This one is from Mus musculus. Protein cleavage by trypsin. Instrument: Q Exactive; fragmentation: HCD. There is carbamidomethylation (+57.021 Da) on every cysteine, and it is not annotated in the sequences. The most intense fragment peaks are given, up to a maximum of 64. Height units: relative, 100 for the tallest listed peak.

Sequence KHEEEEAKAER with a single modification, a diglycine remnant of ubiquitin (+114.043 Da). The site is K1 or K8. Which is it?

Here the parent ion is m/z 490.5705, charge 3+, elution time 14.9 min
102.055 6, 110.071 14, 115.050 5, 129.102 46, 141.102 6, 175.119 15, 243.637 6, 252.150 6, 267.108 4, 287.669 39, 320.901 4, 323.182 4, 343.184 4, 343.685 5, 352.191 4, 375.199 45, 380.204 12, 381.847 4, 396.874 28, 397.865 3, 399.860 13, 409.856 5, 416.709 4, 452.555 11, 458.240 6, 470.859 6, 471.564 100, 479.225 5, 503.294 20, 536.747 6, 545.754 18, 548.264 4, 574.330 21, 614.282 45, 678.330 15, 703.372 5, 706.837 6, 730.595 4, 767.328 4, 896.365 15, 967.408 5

The fragment evidence, y5(2+) at 287.669, y5 at 574.330 and y10(2+) at 614.282, agrees with K1 but not with K8. K[GG]HEEEEAKAER, modified at K1.

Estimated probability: 99%
Annotation: y1 at 175.119; y3 at 375.199; y4 at 503.294; y4(2+) at 252.150; y5 at 574.330; y5(2+) at 287.669; y6 at 703.372; y6(2+) at 352.191; y7(2+) at 416.709; y9(2+) at 545.754; y10(2+) at 614.282; y10(3+) at 409.856; b2 at 380.204; b5 at 767.328; b7 at 967.408; y4-NH3(2+) at 243.637; y6-H2O(2+) at 343.184; y9-H2O(2+) at 536.747; int. HE at 267.108; E immonium at 102.055; H immonium at 110.071